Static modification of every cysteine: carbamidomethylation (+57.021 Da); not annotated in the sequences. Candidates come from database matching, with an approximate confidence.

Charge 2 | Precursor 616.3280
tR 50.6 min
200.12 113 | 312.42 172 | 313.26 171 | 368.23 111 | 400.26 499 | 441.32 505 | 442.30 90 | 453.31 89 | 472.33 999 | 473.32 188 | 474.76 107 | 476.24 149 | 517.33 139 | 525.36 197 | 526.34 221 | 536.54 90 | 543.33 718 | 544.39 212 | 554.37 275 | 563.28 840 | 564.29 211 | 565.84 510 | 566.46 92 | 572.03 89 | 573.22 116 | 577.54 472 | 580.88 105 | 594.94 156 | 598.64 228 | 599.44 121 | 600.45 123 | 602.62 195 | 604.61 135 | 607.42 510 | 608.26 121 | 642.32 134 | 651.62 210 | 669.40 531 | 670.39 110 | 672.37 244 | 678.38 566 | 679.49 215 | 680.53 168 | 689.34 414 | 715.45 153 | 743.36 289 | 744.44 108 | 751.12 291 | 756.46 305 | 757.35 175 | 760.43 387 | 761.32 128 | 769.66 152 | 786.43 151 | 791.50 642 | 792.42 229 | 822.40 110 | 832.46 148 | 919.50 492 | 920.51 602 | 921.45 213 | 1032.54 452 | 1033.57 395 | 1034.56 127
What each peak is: y(3) +PQR at 400.26; y(4) +Y at 563.28; y(5) +D at 678.38; y(6) +L at 791.50; y(7) +E at 920.51; y(8) +L at 1033.57; y(8)++ at 517.33; y(9)++ +P at 565.84; b(4) at 441.32; b(5) +L at 554.37; b(6) +D at 669.40; b(7) +Y at 832.46; a(5) at 526.34; prec-H2O++ at 607.42; b(4) 13C at 442.30; y(4) 13C at 564.29; b(6) 13C at 670.39; y(5) 13C at 679.49; y(6) 13C at 792.42; y(7) 13C at 921.45; y(8) 13C at 1034.56
Top hit: TPLELDYPQR
Probability correct: 99%
Elemental formula: C55H86N14O18; Error: +13.8 ppm; Matched intensity: 44%; Backbone bonds with an ion: 7 of 9; Observed mass: 1230.641 Da

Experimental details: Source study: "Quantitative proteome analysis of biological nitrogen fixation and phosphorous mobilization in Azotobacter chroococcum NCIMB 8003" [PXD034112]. Sample details: organism: Azotobacter chroococcum; strain: NCIMB 8003; material: cells. Digested with trypsin. Data were collected with CID fragmentation on Orbitrap Fusion. Fragment m/z values are accurate only to about 0.5.